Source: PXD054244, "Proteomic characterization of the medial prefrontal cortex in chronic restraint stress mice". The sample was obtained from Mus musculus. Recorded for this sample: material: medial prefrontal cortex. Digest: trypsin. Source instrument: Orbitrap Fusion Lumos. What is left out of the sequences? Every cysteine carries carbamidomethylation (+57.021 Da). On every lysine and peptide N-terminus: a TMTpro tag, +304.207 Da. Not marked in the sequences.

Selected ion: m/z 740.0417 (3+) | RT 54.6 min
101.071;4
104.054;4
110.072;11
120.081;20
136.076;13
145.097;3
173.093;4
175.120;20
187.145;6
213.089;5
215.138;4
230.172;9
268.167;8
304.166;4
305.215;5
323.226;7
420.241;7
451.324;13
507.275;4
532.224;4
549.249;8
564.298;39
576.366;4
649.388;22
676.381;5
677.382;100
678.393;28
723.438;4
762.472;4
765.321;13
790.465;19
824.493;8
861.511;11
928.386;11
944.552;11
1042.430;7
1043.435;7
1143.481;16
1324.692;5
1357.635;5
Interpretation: DSGIIATLTNYSENMER [very strong, 99%]
Mods: only the fixed ones
Monoisotopic mass: 2217.0908 Da
Precursor mass error: +5.6 ppm
Explained intensity: 69%
Backbone bonds with an ion: 13 of 16
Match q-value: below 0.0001
Measured neutral mass: 2217.103 Da
Order not shown by the fragments: T7-L8, S12-E13, N14-M15
Explained peaks:
101.071;4 n/a
104.054;4 Imm-M
110.072;11 n/a
120.081;20 n/a
136.076;13 Imm-Y
145.097;3 internal AT-CO
173.093;4 internal AT
175.120;20 y1
187.145;6 internal TL-CO
213.089;5 n/a
215.138;4 internal TL
230.172;9 n/a
268.167;8 n/a
304.166;4 y2
305.215;5 tag ion
323.226;7 n/a
420.241;7 b1
451.324;13 n/a
507.275;4 b2
532.224;4 y4-NH3
549.249;8 y4
564.298;39 b3
576.366;4 n/a
649.388;22 a4
676.381;5 n/a
677.382;100 b4
678.393;28 n/a
723.438;4 n/a
762.472;4 a5
765.321;13 y6
790.465;19 b5
824.493;8 n/a
861.511;11 b6
928.386;11 y7
944.552;11 n/a
1042.430;7 y8
1043.435;7 y8 13C
1143.481;16 y9
1324.692;5 n/a
1357.635;5 n/a